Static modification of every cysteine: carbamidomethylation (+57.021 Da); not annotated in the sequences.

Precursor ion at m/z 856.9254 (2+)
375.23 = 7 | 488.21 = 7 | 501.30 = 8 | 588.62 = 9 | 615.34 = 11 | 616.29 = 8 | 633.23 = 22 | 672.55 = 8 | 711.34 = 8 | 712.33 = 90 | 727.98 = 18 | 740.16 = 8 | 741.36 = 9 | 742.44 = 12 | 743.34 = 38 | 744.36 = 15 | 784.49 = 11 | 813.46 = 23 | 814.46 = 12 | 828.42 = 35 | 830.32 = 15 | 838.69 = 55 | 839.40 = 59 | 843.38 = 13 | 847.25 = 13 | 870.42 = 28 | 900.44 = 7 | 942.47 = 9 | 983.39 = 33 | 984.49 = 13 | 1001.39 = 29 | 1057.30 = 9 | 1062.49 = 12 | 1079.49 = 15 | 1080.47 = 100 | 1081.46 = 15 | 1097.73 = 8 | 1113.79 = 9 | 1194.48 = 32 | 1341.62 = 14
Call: EEIFNPLGTPSQNMK(+8.01)
Confidence: 99%
Molecular formula: C68[13C]6H117N17[15N]2O25S
Theoretical neutral mass: 1711.8331 Da
Precursor error: +1.9 ppm
Bond coverage: 9 of 14
Protein: Interferon-induced GTP-binding protein Mx2 (MX2, P20592)
Position in protein: 594-608
Neutral mass: 1711.836 Da
Order not shown by the fragments: S11-K15
Ions assigned: 501.30 b4-H2O; 615.34 y5; 633.23 b5; 712.33 y6; 727.98 y13²⁺; 813.46 y7; 814.46 y7 M+1; 843.38 b7; 870.42 y8; 900.44 b8; 983.39 y9; 984.49 y9 M+1; 1001.39 b9; 1062.49 y10-H2O; 1080.47 y10; 1194.48 y11; 1341.62 y12

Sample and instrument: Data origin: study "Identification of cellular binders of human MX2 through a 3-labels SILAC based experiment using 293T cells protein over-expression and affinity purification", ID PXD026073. This sample is of Homo sapiens origin. Sample conditions: strain: 293T; material: cell lysate; extract: streptavidin affinity purification. The enzyme used for digestion was trypsin. Which instrument? LTQ Orbitrap Velos. Fragment masses are of low resolution, good to about 0.5 m/z.